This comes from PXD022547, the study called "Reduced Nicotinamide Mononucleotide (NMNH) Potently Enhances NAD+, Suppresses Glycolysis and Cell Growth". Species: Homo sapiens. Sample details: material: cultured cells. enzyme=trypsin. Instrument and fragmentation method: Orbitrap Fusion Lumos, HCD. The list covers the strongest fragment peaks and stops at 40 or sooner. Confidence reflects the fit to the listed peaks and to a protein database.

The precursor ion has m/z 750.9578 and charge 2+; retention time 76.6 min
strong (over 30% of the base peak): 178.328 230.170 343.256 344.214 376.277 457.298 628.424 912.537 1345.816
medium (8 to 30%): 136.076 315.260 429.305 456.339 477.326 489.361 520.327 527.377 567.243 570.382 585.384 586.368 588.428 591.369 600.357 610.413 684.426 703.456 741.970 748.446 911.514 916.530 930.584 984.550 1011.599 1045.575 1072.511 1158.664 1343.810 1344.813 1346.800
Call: [TMT6plex]-LIEYYLTK[TMT6plex] (high)
PTMs: a TMT 6/10/11-plex tag on the N-terminus and a TMT 6/10/11-plex tag on K8 | Share of listed intensity explained: 39% | Cleavages seen: 7 of 7 | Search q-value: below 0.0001 | From protein: Nuclear receptor coactivator 7 (NCOA7, Q8NI08) | Protein positions: 522-529
Marked peaks:
mz,ion
376.277,y1
477.326,y2
916.530,y5
1045.575,y6
1158.664,y7
343.256,b1
456.339,b2
585.384,b3
748.446,b4
911.514,b5
315.260,a1
136.076,immonium Y
230.170,cleaved tag
Probably mixed in: [TMT6plex]-GDVVNQDDLYQALASGK[TMT6plex], charge 3, m/z 751.07; its peaks: y3 520.327, y4 591.369, b4 600.357, b8 1072.511